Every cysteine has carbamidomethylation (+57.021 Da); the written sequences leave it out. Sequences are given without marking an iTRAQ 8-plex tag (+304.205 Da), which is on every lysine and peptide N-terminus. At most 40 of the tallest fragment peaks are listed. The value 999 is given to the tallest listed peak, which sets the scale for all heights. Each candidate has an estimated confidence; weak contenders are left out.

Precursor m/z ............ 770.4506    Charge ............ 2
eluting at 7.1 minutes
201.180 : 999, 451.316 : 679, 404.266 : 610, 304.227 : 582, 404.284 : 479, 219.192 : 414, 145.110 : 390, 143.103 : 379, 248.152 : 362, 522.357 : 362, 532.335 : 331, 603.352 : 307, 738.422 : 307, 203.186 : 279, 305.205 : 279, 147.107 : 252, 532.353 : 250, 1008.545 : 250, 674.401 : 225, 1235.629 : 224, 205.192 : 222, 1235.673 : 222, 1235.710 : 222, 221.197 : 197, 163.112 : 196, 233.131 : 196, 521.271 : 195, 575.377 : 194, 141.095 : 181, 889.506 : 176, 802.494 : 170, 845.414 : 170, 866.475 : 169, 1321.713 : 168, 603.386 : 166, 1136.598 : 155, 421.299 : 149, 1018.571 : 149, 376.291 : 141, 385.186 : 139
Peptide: VQAAQSEAK
Estimated probability: 99%
PTMs: only the fixed ones
Molecular formula: C52[13C]14H114N18[15N]2O21
Calculated monoisotopic mass: 1538.8878 Da
Intensity explained: 31%
Bond coverage: 8 of 8
Protein: MICOS complex subunit Mic60 (Immt, Q3KR86)
Species: Rattus norvegicus
Order taken from the database: none
Assignments: 376.291 [a1]; 404.284 [b1]; 451.316 [y1]; 522.357 [y2]; 532.335 [b2]; 575.377 [a3]; 603.386 [b3]; 674.401 [b4]; 738.422 [y4]; 866.475 [y5]; 889.506 [b6]; 1008.545 [y7]; 1136.598 [y8]

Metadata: Taxonomy: Rattus norvegicus. Recorded for this sample: strain: Sprague-Dawley; material: whole brain tissue; time: 24 h after surgery; mixed groups: cecal ligation and puncture sepsis and sham surgery. The digesting enzyme was trypsin. The mass spectrometer used for acquisition was TripleTOF 5600.